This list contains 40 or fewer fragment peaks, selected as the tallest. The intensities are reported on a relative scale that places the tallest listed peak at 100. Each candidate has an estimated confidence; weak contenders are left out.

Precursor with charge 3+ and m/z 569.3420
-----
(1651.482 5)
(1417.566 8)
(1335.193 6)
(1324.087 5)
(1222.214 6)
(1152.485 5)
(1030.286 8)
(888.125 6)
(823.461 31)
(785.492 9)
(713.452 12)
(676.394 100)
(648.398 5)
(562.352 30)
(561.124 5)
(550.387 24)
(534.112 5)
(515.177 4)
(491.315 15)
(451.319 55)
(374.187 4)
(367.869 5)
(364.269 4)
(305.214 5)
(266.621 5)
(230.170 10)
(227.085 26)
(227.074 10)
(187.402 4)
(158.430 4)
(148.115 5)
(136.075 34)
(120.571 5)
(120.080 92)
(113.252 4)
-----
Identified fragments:
ion	m/z
y1 +K[TMTpro]	451.319
y2 +V	550.387
y3 +Y	713.452
b2 +[TMTpro]-SV	491.315
b3 +A	562.352
b4 +N	676.394
b5 +F	823.461
a4	648.398
imm(F)	120.080
imm(Y)	136.075
whole tag	305.214
Peptide call: [TMTpro]-SVANFVAYVK[TMTpro]
Confidence: 99%
Alternatives: none found
PTMs: a TMTpro tag on the N-terminus and a TMTpro tag on K10
Chemical formula: C68[13C]14H130N14[15N]4O20
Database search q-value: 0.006
Stretches of unproven order: S1-V2, V6-A7

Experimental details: Protein digestion was performed with trypsin. Spectra were acquired on Orbitrap Exploris 480. Processing: isotope clusters collapsed and converted to charge 1; other peaks left as measured.